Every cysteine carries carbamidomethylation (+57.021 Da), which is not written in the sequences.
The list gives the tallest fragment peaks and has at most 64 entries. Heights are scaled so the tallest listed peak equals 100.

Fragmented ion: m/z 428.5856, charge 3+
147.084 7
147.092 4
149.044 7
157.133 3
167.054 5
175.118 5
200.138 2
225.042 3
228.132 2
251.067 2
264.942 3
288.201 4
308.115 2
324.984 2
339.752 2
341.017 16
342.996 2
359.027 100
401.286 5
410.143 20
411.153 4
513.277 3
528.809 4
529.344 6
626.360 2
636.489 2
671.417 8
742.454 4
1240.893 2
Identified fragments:
175.118 y1
200.138 a2
228.132 b2
288.201 y2
401.286 y3
513.277 b4
528.809 y9++
529.344 y5
626.360 b5
Ranking:
1. NIRELEGALIR	good, 90%
Mods: none
Calculated monoisotopic mass: 1282.7357 Da
Mass error: -0.6 ppm
Backbone bonds with an ion: 7 of 10
Protein: Chromosomal replication initiator protein DnaA (dnaA, A0R7K1)
Protein's organism: Mycolicibacterium smegmatis
Observed mass: 1282.735 Da

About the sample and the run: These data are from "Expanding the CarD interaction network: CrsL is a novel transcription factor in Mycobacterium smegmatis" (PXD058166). Taxonomy: Mycolicibacterium smegmatis. Sample details: material: cells; genotype: wild type (untagged); time: stationary phase (24 h); medium: Middlebrook 7H9 with 0.2% glycerol and 0.05% Tween 80; extract: anti-FLAG immunoprecipitation eluate. The protease here was trypsin. Recorded with HCD fragmentation (instrument: Orbitrap Fusion Lumos).